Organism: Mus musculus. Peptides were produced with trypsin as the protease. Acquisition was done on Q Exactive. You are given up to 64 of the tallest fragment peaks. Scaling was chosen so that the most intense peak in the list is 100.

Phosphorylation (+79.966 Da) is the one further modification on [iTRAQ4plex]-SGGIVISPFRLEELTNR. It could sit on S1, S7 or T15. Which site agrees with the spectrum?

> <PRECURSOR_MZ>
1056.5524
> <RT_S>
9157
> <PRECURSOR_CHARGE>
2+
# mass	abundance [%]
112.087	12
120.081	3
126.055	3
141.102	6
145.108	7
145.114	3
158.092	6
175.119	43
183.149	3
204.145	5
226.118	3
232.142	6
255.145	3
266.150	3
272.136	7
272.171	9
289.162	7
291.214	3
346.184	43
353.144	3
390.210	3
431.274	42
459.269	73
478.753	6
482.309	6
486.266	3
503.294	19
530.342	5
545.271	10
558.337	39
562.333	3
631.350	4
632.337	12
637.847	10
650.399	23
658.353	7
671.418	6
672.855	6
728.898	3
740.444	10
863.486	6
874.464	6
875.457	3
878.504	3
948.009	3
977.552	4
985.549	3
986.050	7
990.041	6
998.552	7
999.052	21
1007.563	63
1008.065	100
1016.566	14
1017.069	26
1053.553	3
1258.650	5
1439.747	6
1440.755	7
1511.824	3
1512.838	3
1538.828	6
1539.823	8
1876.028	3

The modified site is S7, giving [iTRAQ4plex]-SGGIVIS[Phospho]PFRLEELTNR. S7, not S1, is consistent with b3 at 346.184, b4 at 459.269 and b5 at 558.337. Agreement with y4 at 503.294, y5 at 632.337 and y10 2+ at 637.847 is found for S7 but not for T15.

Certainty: 0.99
Peak labels: 112.087 (immonium R-NH3) | 120.081 (immonium F) | 145.108 (intact tag) | 158.092 (y1-NH3) | 175.119 (y1) | 204.145 (a1) | 232.142 (b1) | 272.136 (y2-NH3) | 289.162 (b2) | 346.184 (b3) | 390.210 (y3) | 431.274 (a4) | 459.269 (b4) | 486.266 (y4-NH3) | 503.294 (y4) | 530.342 (a5) | 558.337 (b5) | 632.337 (y5) | 637.847 (y10 2+) | 671.418 (b6) | 728.898 (y12-H3PO4 2+) | 740.444 (b7-H3PO4) | 863.486 (b15-H3PO4 2+) | 874.464 (y7) | 875.457 (y14-NH3 2+) | 1007.563 (parent-H3PO4 2+) | 1008.065 (parent-H3PO4 2+ isotope) | 1511.824 (b13-H3PO4) | 1512.838 (b13-H3PO4 isotope)